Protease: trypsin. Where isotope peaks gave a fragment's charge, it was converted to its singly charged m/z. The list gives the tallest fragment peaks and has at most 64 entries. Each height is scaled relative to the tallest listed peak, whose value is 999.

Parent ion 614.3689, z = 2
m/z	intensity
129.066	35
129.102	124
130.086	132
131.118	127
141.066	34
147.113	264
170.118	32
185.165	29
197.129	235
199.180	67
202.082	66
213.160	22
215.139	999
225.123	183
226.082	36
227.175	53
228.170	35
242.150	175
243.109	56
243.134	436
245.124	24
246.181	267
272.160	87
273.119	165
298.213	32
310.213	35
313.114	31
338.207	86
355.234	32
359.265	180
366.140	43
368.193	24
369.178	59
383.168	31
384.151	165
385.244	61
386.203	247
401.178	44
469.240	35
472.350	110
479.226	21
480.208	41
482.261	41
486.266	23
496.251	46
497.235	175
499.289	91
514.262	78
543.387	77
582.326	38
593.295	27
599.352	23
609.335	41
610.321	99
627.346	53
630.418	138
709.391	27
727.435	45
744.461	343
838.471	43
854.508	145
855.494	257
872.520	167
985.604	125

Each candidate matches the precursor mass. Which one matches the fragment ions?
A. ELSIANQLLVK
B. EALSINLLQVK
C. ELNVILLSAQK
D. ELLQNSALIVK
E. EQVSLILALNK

ELLQNSALIVK, labeled D.

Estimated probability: 99%
Peak assignments: y1 at 147.113 | y2 at 246.181 | y3 at 359.265 | y4 at 472.350 | y5 at 543.387 | y6 at 630.418 | y7 at 744.461 | y8 at 872.520 | y9 at 985.604 | b2 at 243.134 | y1-H2O at 129.102 | y1-NH3 at 130.086 | y2-H2O at 228.170 | y7-NH3 at 727.435 | y8-H2O at 854.508 | y8-NH3 at 855.494 | b2-H2O at 225.123 | b3-H2O at 338.207 | a2 at 215.139 | int. IV-CO at 185.165 | int. LL-CO at 199.180 | int. NS at 202.082 | int. IV at 213.160 | int. LL at 227.175 | int. LQ at 242.150 | int. QN at 243.109 | int. SAL at 272.160 | int. NSA at 273.119 | int. ALI at 298.213 | int. LLQ at 355.234 | int. SALI at 385.244 | int. NSAL at 386.203 | int. QNSA at 401.178